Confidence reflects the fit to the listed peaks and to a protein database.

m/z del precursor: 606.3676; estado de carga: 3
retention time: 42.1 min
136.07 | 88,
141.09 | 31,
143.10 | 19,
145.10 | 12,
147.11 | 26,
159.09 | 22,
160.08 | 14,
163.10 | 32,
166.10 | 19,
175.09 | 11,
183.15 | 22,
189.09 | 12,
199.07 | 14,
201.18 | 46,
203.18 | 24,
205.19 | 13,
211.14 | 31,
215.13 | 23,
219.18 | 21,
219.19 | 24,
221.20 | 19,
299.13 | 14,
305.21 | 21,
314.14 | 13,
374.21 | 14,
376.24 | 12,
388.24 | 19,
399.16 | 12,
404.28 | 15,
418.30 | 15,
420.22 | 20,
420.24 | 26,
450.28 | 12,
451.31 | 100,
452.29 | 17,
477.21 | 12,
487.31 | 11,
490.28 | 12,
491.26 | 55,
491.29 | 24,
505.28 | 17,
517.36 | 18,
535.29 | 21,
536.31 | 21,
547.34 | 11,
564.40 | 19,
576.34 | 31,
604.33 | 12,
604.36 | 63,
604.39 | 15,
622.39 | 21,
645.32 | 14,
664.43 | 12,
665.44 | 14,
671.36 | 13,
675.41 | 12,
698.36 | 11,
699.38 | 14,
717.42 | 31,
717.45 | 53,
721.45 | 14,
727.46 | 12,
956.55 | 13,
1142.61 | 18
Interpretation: [+304.2054]-DALIPLYYLK[+304.2054]
How sure: firm
PTMs: an iTRAQ 8-plex tag on the N-terminus and an iTRAQ 8-plex tag on K10; Molecular formula: C74[13C]14H141N17[15N]2O21; Monoisotopic mass: 1816.0960 Da; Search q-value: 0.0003; Source protein: DUF2110 domain-containing protein (TEU_01640, A0A097QRR4); Residues: 108-117; Neutral mass: 1816.081 Da
Peak assignments: 136.07: immonium Y; 374.21: internal PLY; 420.24: b1+; 451.31: y1+; 564.40: y2+; 604.36: b3+; 717.45: b4+; 727.46: y3+

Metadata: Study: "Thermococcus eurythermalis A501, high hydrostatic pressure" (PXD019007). Biological source: Thermococcus eurythermalis. Sample conditions: strain: A501; material: cells; medium: Thermococcales rich medium; genome: CP008887-CP008888. Proteins were subjected to digestion with trypsin. Mass spectrometer used: TripleTOF 5600.